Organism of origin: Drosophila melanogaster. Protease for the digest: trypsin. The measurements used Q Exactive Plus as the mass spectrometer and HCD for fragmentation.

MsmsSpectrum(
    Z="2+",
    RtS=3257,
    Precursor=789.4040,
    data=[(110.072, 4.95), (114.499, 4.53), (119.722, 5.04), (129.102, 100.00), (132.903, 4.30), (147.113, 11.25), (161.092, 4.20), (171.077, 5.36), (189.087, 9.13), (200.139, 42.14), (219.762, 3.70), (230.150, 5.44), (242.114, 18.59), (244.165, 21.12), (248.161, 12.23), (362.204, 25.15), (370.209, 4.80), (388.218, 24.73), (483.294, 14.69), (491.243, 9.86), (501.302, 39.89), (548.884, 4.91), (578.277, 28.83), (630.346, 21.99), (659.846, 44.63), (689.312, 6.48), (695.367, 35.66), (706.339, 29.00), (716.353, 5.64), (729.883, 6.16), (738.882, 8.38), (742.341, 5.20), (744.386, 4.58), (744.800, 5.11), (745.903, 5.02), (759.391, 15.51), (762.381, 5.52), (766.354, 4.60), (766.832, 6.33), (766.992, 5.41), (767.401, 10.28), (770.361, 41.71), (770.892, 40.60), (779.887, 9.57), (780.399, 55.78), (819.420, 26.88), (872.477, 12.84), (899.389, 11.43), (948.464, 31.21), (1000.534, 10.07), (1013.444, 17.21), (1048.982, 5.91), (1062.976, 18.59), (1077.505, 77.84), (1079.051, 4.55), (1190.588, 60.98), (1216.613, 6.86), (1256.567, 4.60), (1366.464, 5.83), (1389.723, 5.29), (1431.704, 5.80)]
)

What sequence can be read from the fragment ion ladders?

The precursor sits at m/z 789.4040 with charge 2+, so the neutral mass is 1576.793 Da.

From a start of water plus a proton (19.018), the y ions read from the C-terminal end:
y1 147.113: +128.095 = K
y2 248.161: +101.048 = T
y3 362.204: +114.043 = N
y4 491.243: +129.039 = E
y5 578.277: +87.034 = S
y6 706.339: +128.062 = Q
y7 819.420: +113.081 = L/I
y8 948.464: +129.044 = E
y9 1077.505: +129.041 = E
y10 1190.588: +113.083 = L/I
y12 1389.723: +199.135 = possibly A + K
Last y ion to whole peptide (MH+): 188.08 = possibly G + M, or S + T

b series, N-terminal residue first, counted from a proton (1.007):
b2 189.087: +188.080 = possibly G + M, or S + T
b4 388.218: +199.131 = possibly A + K
b5 501.302: +113.084 = L/I
b6 630.346: +129.044 = E
b7 759.391: +129.045 = E
b8 872.477: +113.086 = L/I
b9 1000.534: +128.057 = Q
b11 1216.613: +216.079 = possibly D + T, or E + S
b13 1431.704: +215.091 = possibly N + T, or Q + S
How far from the last b ion to MH+ minus water? 128.09 = K

What the steps support is <188.080><199.131>LEELQSENTK; they leave the rest open. L = Leu or Ile.

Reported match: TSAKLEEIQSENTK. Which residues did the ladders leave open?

The gap of 188.080 is TS, calculated 188.080.
The gap of 199.131 is AK, calculated 199.132.
Its calculated mass is 1576.794 Da, and the precursor gives 1576.793.

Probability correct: 99%
Ions assigned:
147.113,y1 +K
248.161,y2 +T
362.204,y3 +N
491.243,y4 +E
578.277,y5 +S
706.339,y6 +Q
819.420,y7 +I
948.464,y8 +E
1077.505,y9 +E
1190.588,y10 +L
659.846,y11++ +K
1389.723,y12 +A
695.367,y12++
738.882,y13++ +S
189.087,b2 +TS
388.218,b4 +AK
501.302,b5 +L
630.346,b6 +E
759.391,b7 +E
872.477,b8 +I
1000.534,b9 +Q
1216.613,b11 +SE
1431.704,b13 +NT
716.353,b13++
129.102,y1-H2O
230.150,y2-H2O
689.312,y6-NH3
729.883,y13-H2O++
171.077,b2-H2O
242.114,b3-H2O
370.209,b4-H2O
483.294,b5-H2O
161.092,a2
780.399,precursor-H2O++
200.139,int. AK